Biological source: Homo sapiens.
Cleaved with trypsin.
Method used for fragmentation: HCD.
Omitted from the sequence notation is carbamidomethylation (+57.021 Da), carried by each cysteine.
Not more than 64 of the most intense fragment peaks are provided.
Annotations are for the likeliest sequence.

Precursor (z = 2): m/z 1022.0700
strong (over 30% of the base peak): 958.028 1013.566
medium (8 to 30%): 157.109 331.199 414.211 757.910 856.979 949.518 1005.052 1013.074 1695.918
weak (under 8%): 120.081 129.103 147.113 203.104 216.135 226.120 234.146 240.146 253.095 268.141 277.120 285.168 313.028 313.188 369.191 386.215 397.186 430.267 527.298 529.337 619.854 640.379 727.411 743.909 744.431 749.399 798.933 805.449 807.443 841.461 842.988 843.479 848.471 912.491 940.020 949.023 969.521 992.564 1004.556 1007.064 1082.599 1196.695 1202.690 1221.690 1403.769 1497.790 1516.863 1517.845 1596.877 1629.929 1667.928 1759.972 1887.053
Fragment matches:
147.113 y1
234.146 y2
331.199 y3
430.267 y4
529.337 y5
805.449 y7
1202.690 y11
1403.769 y13
1516.863 y14
1629.929 y15
1887.053 y17
285.168 b2
414.211 b3
527.298 b4
640.379 b5
727.411 b6
841.461 b7
912.491 b8
969.521 b9
1082.599 b10
619.854 b11++
757.910 b13++
807.443 b14++
856.979 b15++
949.023 b17++
129.103 y1-H2O
216.135 y2-H2O
313.188 y3-H2O
268.141 b2-NH3
397.186 b3-NH3
1497.790 b13-NH3
749.399 b13-NH3++
798.933 b14-NH3++
1695.918 b15-NH3
848.471 b15-NH3++
940.020 b17-H2O++
386.215 a3
1013.074 precursor-H2O++
1013.566 precursor-NH3++
277.120 int(FE)
120.081 imm F
Match: RQEILSNAGLRFEVVPSK
ID confidence: near certain, 99%
Modified residues: none
Molecular formula: C90H151N27O27
Mass error: -0.9 ppm
Intensity explained: 61%
Source protein: Probable bifunctional dTTP/UTP pyrophosphatase/methyltransferase protein (ASMTL, O95671)
Neutral mass: 2042.125 Da
Residues the ladder does not order: F12-E13